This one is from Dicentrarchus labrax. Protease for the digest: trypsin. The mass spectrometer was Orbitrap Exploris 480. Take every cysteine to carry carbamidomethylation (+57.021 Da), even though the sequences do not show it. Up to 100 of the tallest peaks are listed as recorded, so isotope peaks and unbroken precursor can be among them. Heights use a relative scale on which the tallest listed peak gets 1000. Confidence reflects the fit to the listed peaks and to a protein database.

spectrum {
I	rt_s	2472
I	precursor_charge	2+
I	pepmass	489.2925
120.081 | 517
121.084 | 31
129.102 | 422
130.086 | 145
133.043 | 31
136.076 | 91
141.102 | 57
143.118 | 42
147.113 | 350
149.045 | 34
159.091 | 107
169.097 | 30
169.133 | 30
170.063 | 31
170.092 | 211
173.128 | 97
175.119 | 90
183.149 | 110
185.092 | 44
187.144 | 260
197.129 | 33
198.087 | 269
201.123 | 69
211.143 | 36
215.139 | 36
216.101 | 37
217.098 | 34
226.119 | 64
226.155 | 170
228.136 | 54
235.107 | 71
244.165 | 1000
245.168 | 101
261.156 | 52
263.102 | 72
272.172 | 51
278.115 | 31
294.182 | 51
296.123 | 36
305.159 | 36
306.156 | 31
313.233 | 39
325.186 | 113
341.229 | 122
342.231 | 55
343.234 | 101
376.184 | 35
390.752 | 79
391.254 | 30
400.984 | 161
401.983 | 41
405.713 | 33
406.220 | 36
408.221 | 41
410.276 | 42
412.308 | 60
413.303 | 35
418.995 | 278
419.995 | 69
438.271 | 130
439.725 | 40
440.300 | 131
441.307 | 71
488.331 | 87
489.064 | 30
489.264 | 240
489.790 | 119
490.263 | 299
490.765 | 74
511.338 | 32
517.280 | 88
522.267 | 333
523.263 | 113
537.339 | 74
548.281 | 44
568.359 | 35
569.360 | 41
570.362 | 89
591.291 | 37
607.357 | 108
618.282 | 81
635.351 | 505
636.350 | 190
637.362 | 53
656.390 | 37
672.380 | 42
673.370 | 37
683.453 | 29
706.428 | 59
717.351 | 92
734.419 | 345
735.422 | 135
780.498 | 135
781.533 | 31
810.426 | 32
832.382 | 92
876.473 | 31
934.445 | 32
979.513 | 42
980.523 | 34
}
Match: QS(-h2o)PINIVPK [highly likely]
Formula: C45H76N12O12 | Theoretical neutral mass: 976.5706 Da | Precursor error: -0.1 ppm | Intensity explained: 48% | Bond coverage: 6 of 8 | From protein: Carbonic anhydrase (cahz, A0A8P4KG53) | Protein positions: 28-36
Peaks accounted for: 129.10 y1-H2O | 130.09 y1-NH3 | 147.11 y1 | 170.09 a2 | 198.09 b2 | 226.16 y2-H2O | 244.17 y2 | 245.17 y2 13C | 278.12 b3-NH3 | 325.19 int. PIN | 343.23 y3 | 390.75 y7(2+) | 391.25 y7(2+) 13C | 408.22 b4 | 438.27 int. PINI | 522.27 b5 | 537.34 int. PINIV | 570.36 y5 | 607.36 a6 | 635.35 b6 | 636.35 b6 13C | 706.43 a7 | 734.42 b7 | 735.42 b7 13C | 780.50 y7